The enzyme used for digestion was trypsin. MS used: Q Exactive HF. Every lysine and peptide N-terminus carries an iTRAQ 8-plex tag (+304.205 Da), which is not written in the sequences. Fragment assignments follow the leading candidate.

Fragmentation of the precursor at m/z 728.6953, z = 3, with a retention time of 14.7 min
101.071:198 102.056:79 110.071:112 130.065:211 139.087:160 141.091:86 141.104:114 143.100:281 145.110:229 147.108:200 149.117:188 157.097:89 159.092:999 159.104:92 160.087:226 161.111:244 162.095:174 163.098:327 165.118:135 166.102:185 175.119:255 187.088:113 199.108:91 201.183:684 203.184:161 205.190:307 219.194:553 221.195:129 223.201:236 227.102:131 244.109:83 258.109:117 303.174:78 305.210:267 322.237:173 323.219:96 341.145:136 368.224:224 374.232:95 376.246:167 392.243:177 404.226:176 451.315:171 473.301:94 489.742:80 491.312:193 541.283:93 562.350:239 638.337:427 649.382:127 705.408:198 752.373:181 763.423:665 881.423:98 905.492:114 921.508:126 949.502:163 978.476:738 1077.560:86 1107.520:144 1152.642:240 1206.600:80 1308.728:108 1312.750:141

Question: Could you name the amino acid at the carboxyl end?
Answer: R (arginine).

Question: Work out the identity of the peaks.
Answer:
  175.119 y1 +R
  303.174 y2 +Q
  404.226 y3 +T
  541.283 y4 +H
  638.337 y5 +P
  752.373 y6 +N
  881.423 y7 +E
  978.476 y8 +P
  489.742 y8²⁺
  1107.520 y9 +E
  392.243 b1 +S
  491.312 b2 +V
  562.350 b3 +A
  649.382 b4 +S
  763.423 b6 +GG
  949.502 b7 +W
  1077.560 b8 +Q
  1206.600 b9 +E
  473.301 b2-H2O
  921.508 a7
  341.145 int. PEN
  101.071 imm(Q)
  102.056 imm(E)
  110.071 imm(H)
  159.092 imm(W)
  305.210 whole tag

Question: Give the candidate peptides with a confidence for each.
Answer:
1) SVASGGWQEPENPHTQR, probability 0.99